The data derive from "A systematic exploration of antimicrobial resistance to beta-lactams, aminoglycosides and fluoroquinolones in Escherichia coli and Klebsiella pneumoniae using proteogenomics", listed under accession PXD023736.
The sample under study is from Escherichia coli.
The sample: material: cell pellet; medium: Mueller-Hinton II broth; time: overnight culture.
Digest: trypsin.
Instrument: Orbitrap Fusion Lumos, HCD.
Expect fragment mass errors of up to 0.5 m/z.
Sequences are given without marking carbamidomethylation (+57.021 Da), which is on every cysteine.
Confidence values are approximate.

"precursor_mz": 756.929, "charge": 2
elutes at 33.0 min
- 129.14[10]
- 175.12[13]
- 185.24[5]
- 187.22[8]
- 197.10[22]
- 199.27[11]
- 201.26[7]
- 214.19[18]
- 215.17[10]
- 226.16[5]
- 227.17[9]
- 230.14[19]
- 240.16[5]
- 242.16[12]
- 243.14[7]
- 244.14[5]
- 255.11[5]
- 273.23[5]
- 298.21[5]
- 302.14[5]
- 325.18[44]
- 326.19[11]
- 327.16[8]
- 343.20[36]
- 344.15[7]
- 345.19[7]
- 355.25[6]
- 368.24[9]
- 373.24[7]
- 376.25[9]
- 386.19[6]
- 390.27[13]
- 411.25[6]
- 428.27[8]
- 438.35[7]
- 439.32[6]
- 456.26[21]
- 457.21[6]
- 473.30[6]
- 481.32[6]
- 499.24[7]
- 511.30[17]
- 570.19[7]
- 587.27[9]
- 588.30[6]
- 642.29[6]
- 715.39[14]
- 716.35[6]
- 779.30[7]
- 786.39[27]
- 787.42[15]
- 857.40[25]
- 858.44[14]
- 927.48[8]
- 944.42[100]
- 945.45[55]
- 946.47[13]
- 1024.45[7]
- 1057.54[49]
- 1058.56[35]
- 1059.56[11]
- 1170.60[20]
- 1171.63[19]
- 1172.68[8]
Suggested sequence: LTQLISAAQNQGIR - 99%
Modified residues: none; Calculated monoisotopic mass: 1511.8420 Da; Bonds covered: 10 of 13; Source protein: Phosphofructokinase (pfkB, Q8XE22); Location: 149-162; Protein's organism: Escherichia coli
Peak assignments:
- 129.14[10] ?
- 175.12[13] y1
- 185.24[5] ?
- 187.22[8] a2
- 197.10[22] b2-18
- 199.27[11] ?
- 201.26[7] ?
- 214.19[18] ?
- 215.17[10] ?
- 226.16[5] ?
- 227.17[9] ?
- 230.14[19] ?
- 240.16[5] ?
- 242.16[12] ?
- 243.14[7] ?
- 244.14[5] ?
- 255.11[5] ?
- 273.23[5] ?
- 298.21[5] ?
- 302.14[5] ?
- 325.18[44] b3-18
- 326.19[11] ?
- 327.16[8] ?
- 343.20[36] b3
- 344.15[7] ?
- 345.19[7] y3
- 355.25[6] ?
- 368.24[9] ?
- 373.24[7] ?
- 376.25[9] ?
- 386.19[6] ?
- 390.27[13] ?
- 411.25[6] ?
- 428.27[8] a4
- 438.35[7] b4-18
- 439.32[6] ?
- 456.26[21] b4
- 457.21[6] b4+i
- 473.30[6] y4
- 481.32[6] ?
- 499.24[7] ?
- 511.30[17] ?
- 570.19[7] y5-17
- 587.27[9] y5
- 588.30[6] ?
- 642.29[6] ?
- 715.39[14] y6
- 716.35[6] y6+i
- 779.30[7] ?
- 786.39[27] y7
- 787.42[15] y7+i
- 857.40[25] y8
- 858.44[14] y8+i
- 927.48[8] y9-17
- 944.42[100] y9
- 945.45[55] y9+i
- 946.47[13] ?
- 1024.45[7] ?
- 1057.54[49] y10
- 1058.56[35] y10+i
- 1059.56[11] ?
- 1170.60[20] y11
- 1171.63[19] ?
- 1172.68[8] ?